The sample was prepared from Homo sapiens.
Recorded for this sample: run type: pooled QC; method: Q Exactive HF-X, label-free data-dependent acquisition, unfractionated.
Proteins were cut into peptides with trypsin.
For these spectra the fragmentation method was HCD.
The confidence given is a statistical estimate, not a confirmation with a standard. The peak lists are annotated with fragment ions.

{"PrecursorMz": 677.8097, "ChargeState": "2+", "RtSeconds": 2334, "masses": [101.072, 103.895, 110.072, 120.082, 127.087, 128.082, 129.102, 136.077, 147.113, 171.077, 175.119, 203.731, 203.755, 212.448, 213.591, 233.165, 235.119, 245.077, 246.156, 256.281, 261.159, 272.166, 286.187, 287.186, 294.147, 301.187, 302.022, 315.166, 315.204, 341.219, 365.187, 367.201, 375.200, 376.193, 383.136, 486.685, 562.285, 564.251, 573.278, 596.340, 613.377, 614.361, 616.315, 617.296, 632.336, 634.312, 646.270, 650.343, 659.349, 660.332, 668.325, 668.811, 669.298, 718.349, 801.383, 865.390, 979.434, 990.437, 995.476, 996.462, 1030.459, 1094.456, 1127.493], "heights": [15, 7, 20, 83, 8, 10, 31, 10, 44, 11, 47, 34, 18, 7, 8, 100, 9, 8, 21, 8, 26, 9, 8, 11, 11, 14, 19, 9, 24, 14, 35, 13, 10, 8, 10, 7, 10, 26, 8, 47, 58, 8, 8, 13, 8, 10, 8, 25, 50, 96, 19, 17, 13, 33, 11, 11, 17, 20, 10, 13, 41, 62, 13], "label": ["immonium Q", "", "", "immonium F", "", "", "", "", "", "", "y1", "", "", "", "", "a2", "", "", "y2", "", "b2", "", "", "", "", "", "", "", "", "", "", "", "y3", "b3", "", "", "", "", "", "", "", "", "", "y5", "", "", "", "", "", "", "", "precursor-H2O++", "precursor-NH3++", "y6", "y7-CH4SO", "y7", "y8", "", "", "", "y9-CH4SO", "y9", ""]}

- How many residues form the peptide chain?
  Peptide length = 11 residues.

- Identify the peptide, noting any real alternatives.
  FIDNM(+15.99)TNQEAR
P(correct): 99%